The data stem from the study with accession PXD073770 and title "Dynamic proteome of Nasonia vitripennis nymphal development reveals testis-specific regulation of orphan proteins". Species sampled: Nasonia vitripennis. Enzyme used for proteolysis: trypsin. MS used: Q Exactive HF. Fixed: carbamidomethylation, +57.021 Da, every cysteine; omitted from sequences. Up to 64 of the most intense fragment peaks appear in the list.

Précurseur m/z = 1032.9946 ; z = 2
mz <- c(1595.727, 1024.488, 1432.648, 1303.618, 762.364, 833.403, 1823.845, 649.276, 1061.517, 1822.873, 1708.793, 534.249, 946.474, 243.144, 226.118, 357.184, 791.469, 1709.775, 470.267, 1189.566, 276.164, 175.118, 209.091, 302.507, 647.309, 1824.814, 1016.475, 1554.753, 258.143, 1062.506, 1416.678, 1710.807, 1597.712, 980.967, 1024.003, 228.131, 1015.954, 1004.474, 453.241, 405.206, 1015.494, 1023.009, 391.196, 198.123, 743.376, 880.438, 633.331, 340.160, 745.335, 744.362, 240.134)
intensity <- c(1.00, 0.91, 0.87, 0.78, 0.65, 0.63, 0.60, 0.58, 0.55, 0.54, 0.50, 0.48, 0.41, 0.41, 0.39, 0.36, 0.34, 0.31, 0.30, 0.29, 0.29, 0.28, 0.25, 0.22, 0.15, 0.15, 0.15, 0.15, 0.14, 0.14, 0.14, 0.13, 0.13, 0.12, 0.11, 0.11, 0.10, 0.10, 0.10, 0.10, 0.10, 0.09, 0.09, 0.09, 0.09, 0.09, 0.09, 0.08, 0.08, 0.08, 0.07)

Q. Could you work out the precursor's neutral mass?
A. 2063.975 Da, the result of (m/z minus 1.00728) times 2.

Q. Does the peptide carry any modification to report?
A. Modifications to report: none.

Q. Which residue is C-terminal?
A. R, that is, arginine.

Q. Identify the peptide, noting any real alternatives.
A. NKNLYENQDLAIDEETR
Assignment confidence: 99%

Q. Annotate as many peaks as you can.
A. 175.118 [y1], 226.118 [b2-NH3], 228.131 [NL internal], 243.144 [b2], 276.164 [y2], 340.160 [b3-NH3], 357.184 [b3], 391.196 [NLY internal], 405.206 [y3], 453.241 [b4-NH3], 470.267 [b4], 534.249 [y4], 633.331 [b5], 649.276 [y5], 744.362 [b6-H2O], 745.335 [y6-NH3], 762.364 [b6], 833.403 [y7], 946.474 [y8], 1004.474 [b8], 1024.488 [parent-NH3 2+], 1061.517 [y9], 1189.566 [y10], 1303.618 [b11], 1432.648 [y12], 1595.727 [y13], 1708.793 [y14]